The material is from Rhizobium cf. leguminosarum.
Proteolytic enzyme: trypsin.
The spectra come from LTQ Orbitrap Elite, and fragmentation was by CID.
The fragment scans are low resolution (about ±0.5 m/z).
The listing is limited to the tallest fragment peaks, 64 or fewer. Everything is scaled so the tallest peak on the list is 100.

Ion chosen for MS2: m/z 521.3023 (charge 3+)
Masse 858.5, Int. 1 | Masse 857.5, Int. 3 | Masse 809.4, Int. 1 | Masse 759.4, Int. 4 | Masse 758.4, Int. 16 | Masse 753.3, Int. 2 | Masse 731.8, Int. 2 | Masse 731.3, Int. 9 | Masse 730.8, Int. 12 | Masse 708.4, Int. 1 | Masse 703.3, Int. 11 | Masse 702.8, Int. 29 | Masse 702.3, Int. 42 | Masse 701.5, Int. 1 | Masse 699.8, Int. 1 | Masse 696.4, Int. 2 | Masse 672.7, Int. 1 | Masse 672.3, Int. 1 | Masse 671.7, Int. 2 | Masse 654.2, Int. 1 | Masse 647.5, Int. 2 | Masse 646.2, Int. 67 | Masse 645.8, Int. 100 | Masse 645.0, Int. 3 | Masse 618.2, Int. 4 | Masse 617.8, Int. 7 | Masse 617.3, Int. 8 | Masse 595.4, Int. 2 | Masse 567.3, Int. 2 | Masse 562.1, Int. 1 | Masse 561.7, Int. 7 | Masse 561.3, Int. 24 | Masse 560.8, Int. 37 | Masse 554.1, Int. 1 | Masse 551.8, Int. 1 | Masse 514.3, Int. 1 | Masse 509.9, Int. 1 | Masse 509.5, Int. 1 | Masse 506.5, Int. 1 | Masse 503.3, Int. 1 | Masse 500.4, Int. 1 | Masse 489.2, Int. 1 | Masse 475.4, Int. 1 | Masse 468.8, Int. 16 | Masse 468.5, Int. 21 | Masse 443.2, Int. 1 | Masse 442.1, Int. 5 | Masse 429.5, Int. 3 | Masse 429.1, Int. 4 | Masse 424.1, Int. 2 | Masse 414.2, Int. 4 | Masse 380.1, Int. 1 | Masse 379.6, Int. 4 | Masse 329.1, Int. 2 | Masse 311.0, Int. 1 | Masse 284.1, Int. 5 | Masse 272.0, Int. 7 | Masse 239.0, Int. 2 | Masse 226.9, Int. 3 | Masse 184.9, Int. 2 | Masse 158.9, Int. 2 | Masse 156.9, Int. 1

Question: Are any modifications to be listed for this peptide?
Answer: No modifications to list.

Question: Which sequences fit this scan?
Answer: TGLGIPDVLEAIVHK (99%)

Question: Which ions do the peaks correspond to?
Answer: 272.0: b3; 284.1: y2; 414.2: a5; 442.1: b5; 443.2: b5 isotope; 468.5: y13+++; 560.8: y10++; 567.3: y5; 617.3: y11++; 645.8: y12++; 696.4: y6; 702.3: y13++; 730.8: y14++

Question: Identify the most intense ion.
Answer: m/z 645.8 is due to y12++, that is, the last 12 residues (GIPDVLEAIVHK), charge 2+.

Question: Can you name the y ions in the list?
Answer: y2, y5, y6, y10, y11, y12, y13 and y14.